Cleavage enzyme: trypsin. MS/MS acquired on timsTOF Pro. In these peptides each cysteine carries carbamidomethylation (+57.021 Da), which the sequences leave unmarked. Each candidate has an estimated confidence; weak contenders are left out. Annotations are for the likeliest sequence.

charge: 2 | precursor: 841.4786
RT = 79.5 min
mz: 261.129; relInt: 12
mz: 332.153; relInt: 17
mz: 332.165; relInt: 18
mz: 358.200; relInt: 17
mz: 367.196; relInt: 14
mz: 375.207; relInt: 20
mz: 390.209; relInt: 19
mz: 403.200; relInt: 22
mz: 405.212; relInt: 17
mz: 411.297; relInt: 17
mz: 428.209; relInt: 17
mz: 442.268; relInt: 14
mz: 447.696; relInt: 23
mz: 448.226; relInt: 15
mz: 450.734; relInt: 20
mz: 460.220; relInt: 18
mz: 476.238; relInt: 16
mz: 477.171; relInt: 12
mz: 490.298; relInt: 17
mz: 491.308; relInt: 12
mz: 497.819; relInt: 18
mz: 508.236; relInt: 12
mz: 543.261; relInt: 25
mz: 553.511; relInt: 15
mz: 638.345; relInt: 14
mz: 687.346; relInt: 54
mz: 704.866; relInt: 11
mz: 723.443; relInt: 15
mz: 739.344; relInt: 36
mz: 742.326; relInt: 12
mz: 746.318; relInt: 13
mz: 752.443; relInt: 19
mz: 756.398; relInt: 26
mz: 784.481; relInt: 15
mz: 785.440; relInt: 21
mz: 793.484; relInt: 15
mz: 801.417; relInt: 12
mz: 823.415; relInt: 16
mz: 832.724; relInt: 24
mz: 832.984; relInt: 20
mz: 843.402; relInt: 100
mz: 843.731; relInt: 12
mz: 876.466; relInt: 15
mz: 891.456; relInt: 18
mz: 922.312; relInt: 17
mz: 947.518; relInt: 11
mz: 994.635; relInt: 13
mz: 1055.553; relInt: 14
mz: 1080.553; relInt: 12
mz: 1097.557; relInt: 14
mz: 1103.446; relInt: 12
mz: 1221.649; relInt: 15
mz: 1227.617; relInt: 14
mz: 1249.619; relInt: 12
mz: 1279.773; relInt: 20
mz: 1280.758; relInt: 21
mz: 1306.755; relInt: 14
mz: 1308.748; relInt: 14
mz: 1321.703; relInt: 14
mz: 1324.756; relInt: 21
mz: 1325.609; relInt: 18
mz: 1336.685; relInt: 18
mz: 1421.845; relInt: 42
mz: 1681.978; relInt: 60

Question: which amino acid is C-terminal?
Asparagine (N).

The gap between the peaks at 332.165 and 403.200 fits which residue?
That is a gap of 71.035, so it matches alanine (A) (residue mass 71.037).

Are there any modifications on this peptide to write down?
Yes. Reportable: oxidation on M2.

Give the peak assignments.
784.481 (y7) | 994.635 (y9) | 497.819 (y9^2) | 1279.773 (y12) | 1421.845 (y14) | 261.129 (b2) | 332.165 (b3) | 403.200 (b4) | 460.220 (b5) | 801.417 (b8) | 1324.756 (b13) | 1306.755 (b13-H2O) | 375.207 (a4) | 832.984 (parent-NH3^2)

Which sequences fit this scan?
IM[Oxidation]AAGLDIPLLSIPKN
Certainty: confident, 99%
Alternative assignments: none in contention

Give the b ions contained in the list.
b2, b3, b4, b5, b8 and b13.

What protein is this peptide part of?
Universal stress protein UspA (BKM63_15945, A0A1J7C3V9), residues 262 to 277 (other genes whose proteins hold it: 1).

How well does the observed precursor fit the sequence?
The theoretical m/z is 841.4815, which gives an error of -3.4 ppm.

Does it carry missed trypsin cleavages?
1, after K15.